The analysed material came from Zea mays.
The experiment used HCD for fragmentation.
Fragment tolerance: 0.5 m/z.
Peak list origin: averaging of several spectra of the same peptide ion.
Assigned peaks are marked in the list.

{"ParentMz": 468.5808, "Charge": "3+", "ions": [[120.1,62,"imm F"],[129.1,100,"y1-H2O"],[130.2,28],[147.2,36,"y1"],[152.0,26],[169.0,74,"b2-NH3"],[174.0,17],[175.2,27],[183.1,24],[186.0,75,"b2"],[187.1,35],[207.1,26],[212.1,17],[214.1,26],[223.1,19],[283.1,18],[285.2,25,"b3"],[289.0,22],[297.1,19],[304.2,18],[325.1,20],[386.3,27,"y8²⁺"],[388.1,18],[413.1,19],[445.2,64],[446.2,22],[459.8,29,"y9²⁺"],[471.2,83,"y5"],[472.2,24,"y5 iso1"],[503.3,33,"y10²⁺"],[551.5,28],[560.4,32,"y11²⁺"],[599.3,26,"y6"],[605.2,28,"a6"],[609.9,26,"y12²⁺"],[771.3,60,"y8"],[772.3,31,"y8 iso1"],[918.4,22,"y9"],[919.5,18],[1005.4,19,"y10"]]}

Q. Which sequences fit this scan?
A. GQVNSFGDKPGGLK, high

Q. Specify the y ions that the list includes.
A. y1, y5, y6, y8, y9, y10, y11 and y12.

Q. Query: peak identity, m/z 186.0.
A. At m/z 186.0 the ion is b2, which denotes the first 2 residues (GQ), charge 1+.

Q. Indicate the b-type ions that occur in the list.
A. b2 and b3.

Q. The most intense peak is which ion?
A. m/z 129.1 is y1-H2O: the last residue (K), charge 1+ after loss of water.